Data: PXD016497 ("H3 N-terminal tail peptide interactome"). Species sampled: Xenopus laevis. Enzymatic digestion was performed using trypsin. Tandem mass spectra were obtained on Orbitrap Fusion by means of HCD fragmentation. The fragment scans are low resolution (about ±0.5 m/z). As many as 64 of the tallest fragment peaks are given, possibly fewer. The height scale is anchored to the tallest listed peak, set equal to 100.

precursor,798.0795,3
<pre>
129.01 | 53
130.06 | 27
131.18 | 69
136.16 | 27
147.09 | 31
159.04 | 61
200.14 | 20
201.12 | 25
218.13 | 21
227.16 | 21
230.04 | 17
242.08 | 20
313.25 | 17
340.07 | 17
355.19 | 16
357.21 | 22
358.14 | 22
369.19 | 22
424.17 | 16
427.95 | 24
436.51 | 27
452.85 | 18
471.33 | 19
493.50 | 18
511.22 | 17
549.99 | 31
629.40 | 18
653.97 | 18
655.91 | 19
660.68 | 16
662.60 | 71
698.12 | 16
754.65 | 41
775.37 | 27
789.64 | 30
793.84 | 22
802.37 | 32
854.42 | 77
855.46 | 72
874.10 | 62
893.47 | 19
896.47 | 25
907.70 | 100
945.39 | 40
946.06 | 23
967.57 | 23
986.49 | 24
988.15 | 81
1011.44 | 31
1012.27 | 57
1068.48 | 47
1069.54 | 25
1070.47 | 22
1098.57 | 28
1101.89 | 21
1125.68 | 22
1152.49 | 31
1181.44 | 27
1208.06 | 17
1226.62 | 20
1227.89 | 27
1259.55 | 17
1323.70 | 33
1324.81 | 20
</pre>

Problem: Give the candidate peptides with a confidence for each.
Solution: GYRVNANPIIIIGQEQDSYGGK
Posterior probability: 99%

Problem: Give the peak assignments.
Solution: y1 at 147.09, y3++ at 131.18, y4 at 424.17, y5 at 511.22, y9 at 1011.44, y10 at 1068.48, y11 at 1181.44, b7 at 775.37, b9++ at 493.50, b10 at 1098.57, b10++ at 549.99, y1-H2O at 129.01, b8-H2O at 854.42, b9-H2O at 967.57, b12-H2O++ at 653.97, imm. Y at 136.16, y10 M+1 at 1069.54

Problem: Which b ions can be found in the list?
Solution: b7, b9 and b10.

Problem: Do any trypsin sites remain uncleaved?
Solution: The chain stayed uncut after R3, which makes 1.

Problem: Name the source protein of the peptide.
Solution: Pentraxin family member (LOC108699321, A0A1L8FBB8), residues 141 to 162.

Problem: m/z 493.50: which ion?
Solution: At m/z 493.50: b9++, corresponding to the first 9 residues (GYRVNANPI), charge 2+.